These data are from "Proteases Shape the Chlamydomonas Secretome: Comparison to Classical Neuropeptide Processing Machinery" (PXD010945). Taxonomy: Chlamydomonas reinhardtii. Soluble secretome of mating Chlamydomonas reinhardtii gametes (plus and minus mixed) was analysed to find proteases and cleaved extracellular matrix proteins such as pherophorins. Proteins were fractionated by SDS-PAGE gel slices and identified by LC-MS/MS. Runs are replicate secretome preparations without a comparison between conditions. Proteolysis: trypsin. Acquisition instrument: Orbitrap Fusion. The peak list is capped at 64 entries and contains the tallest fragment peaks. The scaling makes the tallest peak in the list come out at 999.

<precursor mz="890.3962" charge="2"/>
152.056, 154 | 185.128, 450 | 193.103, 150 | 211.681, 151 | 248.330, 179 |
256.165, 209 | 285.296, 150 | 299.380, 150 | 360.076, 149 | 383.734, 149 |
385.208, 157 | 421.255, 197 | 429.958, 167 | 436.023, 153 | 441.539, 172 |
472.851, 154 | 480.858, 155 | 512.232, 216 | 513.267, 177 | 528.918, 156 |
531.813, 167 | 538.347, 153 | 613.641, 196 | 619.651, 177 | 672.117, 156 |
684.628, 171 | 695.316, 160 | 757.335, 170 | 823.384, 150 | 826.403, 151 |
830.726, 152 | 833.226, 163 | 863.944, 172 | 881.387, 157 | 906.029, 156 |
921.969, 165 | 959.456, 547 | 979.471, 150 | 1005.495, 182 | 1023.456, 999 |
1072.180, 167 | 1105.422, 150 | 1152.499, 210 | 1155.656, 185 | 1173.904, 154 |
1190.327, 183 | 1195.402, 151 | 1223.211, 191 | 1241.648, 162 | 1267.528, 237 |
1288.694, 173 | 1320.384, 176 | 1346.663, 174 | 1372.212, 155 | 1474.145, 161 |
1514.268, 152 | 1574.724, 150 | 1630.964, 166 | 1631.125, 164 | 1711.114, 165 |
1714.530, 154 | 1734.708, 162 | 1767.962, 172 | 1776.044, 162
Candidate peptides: {"LAAEQDEPDEM[+15.9949]NFVR": 0.99}
Modified residues: oxidation on M11
Monoisotopic mass: 1778.7781 Da
Error: -0.2 ppm
Explained intensity: 31%
Backbone bonds with an ion: 7 of 14
Observed mass: 1778.778 Da
Order not fixed by the main ion series: L1-A2, P8-N12, F13-R15
Peaks accounted for:
b_2 185.128
b_3 256.165
b_4 385.208
y_3 421.255
y_8^2+ 512.232
b_5 513.267
b_7 757.335
precursor-H2O^2+ 881.387
y_8-CH4SO 959.456
y_8 1023.456
y_9 1152.499
y_10 1267.528